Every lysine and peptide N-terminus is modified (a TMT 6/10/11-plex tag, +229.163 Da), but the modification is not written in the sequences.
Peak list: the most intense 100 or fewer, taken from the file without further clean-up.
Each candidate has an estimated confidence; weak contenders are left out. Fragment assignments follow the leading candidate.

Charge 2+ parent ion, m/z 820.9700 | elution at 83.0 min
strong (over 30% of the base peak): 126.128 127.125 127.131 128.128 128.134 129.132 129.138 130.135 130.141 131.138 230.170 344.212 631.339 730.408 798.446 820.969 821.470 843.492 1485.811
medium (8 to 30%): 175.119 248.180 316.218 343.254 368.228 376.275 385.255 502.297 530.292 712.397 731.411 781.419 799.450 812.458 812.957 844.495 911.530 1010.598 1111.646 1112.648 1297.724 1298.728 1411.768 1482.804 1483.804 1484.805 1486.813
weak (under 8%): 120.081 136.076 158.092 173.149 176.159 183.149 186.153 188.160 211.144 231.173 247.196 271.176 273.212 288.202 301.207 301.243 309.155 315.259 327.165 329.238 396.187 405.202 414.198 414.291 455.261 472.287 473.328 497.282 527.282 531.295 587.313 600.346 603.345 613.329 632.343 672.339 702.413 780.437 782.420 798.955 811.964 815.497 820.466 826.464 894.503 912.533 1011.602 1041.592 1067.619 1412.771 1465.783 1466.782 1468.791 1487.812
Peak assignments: 175.119 y1 | 288.202 y2 | 385.255 y3 | 472.287 y4 | 600.346 y5 | 798.446 y7 | 911.530 y8 | 1010.598 y9 | 1111.646 y10 | 1297.724 y11 | 344.212 b1 | 530.292 b2 | 631.339 b3 | 730.408 b4 | 843.492 b5 | 1041.592 b7 | 158.092 y1-NH3 | 271.176 y2-NH3 | 368.228 y3-NH3 | 455.261 y4-NH3 | 780.437 y7-H2O | 781.419 y7-NH3 | 894.503 y8-NH3 | 613.329 b3-H2O | 712.397 b4-H2O | 826.464 b5-NH3 | 316.218 a1 | 502.297 a2 | 603.345 a3 | 702.413 a4 | 815.497 a5 | 811.964 precursor-H2O²⁺ | 812.458 precursor-NH3²⁺ | 820.969 precursor²⁺ | 183.149 internal-LP-CO | 211.144 internal-LP | 309.155 internal-PTQ-H2O | 327.165 internal-PTQ | 414.198 internal-PTQS | 230.170 tag ion | 126.128 reporter | 127.125 reporter | 127.131 reporter | 128.128 reporter | 128.134 reporter | 129.132 reporter | 129.138 reporter | 130.135 reporter | 130.141 reporter | 131.138 reporter | 231.173 tag ion 13C | 531.295 b2 13C | 632.343 b3 13C | 731.411 b4 13C | 782.420 y7-NH3 13C | 799.450 y7 13C | 812.957 precursor-NH3²⁺ 13C | 821.470 precursor²⁺ 13C | 844.495 b5 13C | 912.533 y8 13C | 1011.602 y9 13C | 1112.648 y10 13C | 1298.728 y11 13C
Peptide: NWTVLPTQSPIR (prob. 0.99)
Elemental formula: C72[13C]4H122N19[15N]O20
Precursor error: +0.3 ppm
Share of listed intensity explained: 82%
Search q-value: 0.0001
Source protein: PDZ and LIM domain protein Zasp (Zasp52, A1ZA47)
Order taken from the database: P6-T7

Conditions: Species: Drosophila melanogaster. Enzyme used for proteolysis: trypsin. Which instrument and fragmentation? Orbitrap Fusion and HCD.